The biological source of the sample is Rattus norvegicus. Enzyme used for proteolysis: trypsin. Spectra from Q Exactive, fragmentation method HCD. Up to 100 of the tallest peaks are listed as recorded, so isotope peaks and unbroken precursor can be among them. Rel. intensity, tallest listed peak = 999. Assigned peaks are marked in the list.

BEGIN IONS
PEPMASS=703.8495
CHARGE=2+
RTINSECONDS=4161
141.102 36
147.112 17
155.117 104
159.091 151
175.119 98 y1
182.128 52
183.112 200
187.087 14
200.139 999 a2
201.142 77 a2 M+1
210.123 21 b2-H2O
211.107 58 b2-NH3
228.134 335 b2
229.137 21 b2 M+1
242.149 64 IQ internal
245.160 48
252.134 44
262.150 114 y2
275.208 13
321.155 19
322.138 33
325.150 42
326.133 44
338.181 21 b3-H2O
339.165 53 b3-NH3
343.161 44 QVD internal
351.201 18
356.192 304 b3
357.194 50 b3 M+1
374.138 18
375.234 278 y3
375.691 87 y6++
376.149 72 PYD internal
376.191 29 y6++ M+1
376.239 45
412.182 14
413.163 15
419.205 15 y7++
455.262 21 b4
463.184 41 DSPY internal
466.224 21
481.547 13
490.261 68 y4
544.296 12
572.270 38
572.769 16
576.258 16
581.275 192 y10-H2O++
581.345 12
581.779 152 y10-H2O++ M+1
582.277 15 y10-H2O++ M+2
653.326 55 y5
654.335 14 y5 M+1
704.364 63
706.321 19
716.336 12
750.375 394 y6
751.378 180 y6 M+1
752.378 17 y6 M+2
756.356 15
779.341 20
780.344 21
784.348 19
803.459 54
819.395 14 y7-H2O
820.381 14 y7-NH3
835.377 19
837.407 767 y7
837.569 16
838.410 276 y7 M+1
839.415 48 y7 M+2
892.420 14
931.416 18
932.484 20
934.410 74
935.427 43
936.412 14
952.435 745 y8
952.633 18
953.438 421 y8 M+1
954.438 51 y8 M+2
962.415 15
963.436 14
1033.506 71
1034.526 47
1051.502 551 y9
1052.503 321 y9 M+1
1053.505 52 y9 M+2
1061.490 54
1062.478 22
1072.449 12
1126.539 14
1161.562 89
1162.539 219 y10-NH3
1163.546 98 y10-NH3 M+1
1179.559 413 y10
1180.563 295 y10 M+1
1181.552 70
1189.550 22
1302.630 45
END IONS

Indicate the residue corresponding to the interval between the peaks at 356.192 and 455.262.
Observed difference: 99.070. Matching residue: valine (V). Residue mass: 99.068.

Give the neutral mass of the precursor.
1405.684 Da, found by subtracting 1.00728 from the m/z and multiplying the difference by 2.

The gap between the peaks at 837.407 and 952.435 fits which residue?
Difference 115.028, in line with aspartate (D) (residue mass 115.027).

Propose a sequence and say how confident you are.
NIQVDSPYDISR, 99%